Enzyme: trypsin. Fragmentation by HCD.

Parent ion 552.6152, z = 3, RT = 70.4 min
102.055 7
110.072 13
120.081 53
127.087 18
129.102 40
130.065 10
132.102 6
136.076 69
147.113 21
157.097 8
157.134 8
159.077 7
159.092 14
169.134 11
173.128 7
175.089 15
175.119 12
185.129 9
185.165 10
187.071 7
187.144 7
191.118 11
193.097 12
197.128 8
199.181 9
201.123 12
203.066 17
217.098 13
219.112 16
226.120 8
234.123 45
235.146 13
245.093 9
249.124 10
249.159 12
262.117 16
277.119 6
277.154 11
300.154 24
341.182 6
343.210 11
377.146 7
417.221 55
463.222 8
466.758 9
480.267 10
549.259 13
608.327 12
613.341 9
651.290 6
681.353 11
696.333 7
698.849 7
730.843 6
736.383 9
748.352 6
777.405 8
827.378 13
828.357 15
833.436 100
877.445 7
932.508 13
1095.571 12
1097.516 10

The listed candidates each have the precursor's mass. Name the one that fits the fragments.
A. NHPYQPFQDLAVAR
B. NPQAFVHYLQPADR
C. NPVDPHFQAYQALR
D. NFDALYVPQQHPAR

The answer is D, NFDALYVPQQHPAR. The b and y ions that match come to 1 for A, 1 for B, 1 for C and 12 for D.

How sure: 99%
Peak annotations: 110.07 imm. H, 120.08 imm. F, 136.08 imm. Y, 157.13 internal-AL-CO, 159.08 internal-DA-CO, 169.13 internal-VP-CO, 175.12 y1, 185.13 internal-AL, 187.07 internal-DA, 197.13 internal-VP, 226.12 internal-PQ, 234.12 a2, 245.09 b2-NH3, 249.16 internal-LY-CO, 262.12 b2, 277.15 internal-LY, 300.15 internal-DAL, 343.21 y3, 377.15 b3, 417.22 y7++, 463.22 internal-DALY, 466.76 y8++, 480.27 y4, 608.33 y5, 736.38 y6, 833.44 y7, 932.51 y8, 1095.57 y9